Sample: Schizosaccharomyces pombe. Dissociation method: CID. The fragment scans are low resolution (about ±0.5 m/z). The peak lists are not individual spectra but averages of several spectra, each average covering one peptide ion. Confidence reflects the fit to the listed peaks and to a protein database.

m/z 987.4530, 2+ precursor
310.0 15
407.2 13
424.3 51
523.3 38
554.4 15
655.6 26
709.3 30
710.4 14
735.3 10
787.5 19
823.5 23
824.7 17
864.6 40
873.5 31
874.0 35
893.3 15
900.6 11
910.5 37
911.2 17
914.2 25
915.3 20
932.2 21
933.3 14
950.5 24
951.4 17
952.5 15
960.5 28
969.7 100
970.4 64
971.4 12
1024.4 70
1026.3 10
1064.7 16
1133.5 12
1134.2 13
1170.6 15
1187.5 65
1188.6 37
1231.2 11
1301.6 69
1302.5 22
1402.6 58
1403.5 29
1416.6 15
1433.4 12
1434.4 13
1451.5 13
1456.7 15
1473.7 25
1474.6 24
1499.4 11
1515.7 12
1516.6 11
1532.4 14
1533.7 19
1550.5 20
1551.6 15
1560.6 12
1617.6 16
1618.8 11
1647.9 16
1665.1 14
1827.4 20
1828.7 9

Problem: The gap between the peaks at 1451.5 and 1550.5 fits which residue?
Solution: Gap of 99.0 observed, consistent with residue mass 99.1 for valine (V).

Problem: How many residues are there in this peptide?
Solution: It contains 17 residues.

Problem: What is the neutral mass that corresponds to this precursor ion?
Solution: Evaluating 2 × (m/z − 1.00728) gives 1972.891 Da.

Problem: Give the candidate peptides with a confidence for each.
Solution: LDQGSATNYNSNWVNYK (99%)

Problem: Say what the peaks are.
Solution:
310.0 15 y2
407.2 13 y3-NH3
424.3 51 y3
523.3 38 y4
554.4 15 b6-H2O
655.6 26 ?
709.3 30 y5
710.4 14 y5+i
735.3 10 ?
787.5 19 b8
823.5 23 y6
824.7 17 ?
864.6 40 y15-H2O²⁺
873.5 31 y15²⁺
874.0 35 ?
893.3 15 ?
900.6 11 ?
910.5 37 y7
911.2 17 ?
914.2 25 ?
915.3 20 ?
932.2 21 ?
933.3 14 ?
950.5 24 b9
951.4 17 b9+i
952.5 15 ?
960.5 28 ?
969.7 100 ?
970.4 64 ?
971.4 12 ?
1024.4 70 y8
1026.3 10 ?
1064.7 16 b10
1133.5 12 b11-H2O
1134.2 13 ?
1170.6 15 y9-NH3
1187.5 65 y9
1188.6 37 y9+i
1231.2 11 ?
1301.6 69 y10
1302.5 22 y10+i
1402.6 58 y11
1403.5 29 y11+i
1416.6 15 ?
1433.4 12 ?
1434.4 13 ?
1451.5 13 b13
1456.7 15 y12-NH3
1473.7 25 y12
1474.6 24 y12+i
1499.4 11 ?
1515.7 12 ?
1516.6 11 ?
1532.4 14 ?
1533.7 19 b14-NH3
1550.5 20 b14
1551.6 15 b14+i
1560.6 12 y13
1617.6 16 y14
1618.8 11 ?
1647.9 16 ?
1665.1 14 ?
1827.4 20 ?
1828.7 9 ?

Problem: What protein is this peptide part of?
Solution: Uncharacterized protein C119.09c (SPBC119.09c, O42901), residues 26 to 42.